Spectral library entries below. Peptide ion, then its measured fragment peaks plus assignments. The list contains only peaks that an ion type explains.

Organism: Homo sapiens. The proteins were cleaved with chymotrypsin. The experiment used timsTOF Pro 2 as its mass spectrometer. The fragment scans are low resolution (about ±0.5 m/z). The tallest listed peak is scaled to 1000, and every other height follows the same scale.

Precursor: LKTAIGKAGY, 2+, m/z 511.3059
908.52 : 42 (y9)
781.44 : 374 (y8 13C)
780.43 : 1000 (y8)
765.51 : 27 (b8-H2O)
762.42 : 127 (y8-H2O)
712.48 : 31 (b7)
680.40 : 153 (y7 13C)
679.39 : 390 (y7)
608.36 : 313 (y6)
590.35 : 31 (y6-H2O)
527.38 : 37 (b5)
502.33 : 168 (prec-H2O²⁺)
495.28 : 466 (y5)
454.79 : 283 (y9²⁺)
439.27 : 23 (y4 13C)
438.26 : 83 (y4)
414.30 : 27 (b4)
343.26 : 100 (b3)
242.22 : 96 (b2)
239.14 : 32 (y2)
Reliability: high, 99%

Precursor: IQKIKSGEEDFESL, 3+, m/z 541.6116
884.52 : 146 (b8)
746.38 : 326 (b13²⁺)
737.37 : 372 (b13-H2O²⁺ or b7-H2O)
702.87 : 1000 (b12²⁺)
693.86 : 138 (b12-H2O²⁺)
638.35 : 534 (b11²⁺)
564.82 : 319 (b10²⁺)
535.97 : 154 (prec-H2O³⁺)
507.32 : 63 (b9²⁺)
495.28 : 65 (y4)
483.36 : 137 (b4)
370.27 : 62 (b3)
242.18 : 110 (b2)
219.17 : 91 (y2)
Reliability: high, 99%